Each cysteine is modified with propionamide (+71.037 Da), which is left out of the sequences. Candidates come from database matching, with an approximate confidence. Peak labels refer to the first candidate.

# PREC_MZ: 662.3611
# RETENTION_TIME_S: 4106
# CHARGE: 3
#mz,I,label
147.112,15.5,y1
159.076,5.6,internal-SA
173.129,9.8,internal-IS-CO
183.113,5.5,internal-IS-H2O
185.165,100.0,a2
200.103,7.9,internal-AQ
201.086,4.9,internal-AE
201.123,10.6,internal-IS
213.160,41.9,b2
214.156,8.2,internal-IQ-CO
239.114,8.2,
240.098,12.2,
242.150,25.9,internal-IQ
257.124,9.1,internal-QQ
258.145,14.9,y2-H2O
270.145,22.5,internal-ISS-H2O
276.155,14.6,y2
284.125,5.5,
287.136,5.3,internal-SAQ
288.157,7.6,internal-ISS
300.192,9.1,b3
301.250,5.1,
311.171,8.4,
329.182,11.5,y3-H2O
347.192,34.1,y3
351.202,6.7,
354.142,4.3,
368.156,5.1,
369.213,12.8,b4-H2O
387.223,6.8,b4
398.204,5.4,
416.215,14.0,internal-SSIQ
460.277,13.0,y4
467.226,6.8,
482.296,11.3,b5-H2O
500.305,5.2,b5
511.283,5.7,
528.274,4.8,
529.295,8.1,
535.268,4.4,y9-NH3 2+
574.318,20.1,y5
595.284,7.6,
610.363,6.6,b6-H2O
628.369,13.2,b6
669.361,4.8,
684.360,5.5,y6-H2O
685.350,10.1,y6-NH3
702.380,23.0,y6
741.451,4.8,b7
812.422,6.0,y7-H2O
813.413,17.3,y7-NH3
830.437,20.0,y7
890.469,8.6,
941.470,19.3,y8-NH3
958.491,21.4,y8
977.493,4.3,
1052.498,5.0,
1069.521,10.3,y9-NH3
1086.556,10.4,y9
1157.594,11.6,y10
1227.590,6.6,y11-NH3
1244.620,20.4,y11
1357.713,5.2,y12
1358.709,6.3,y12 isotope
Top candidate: VISSIQLSAQQQQNLAEK 0.99
Modifications: none; Calculated mass: 1984.0589 Da; Explained intensity: 85%; Backbone bonds with an ion: 16 of 17; Measured neutral mass: 1984.061 Da

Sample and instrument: Sample conditions: method: Q Exactive HF. The proteins had been digested by trypsin. Spectra were acquired by HCD fragmentation.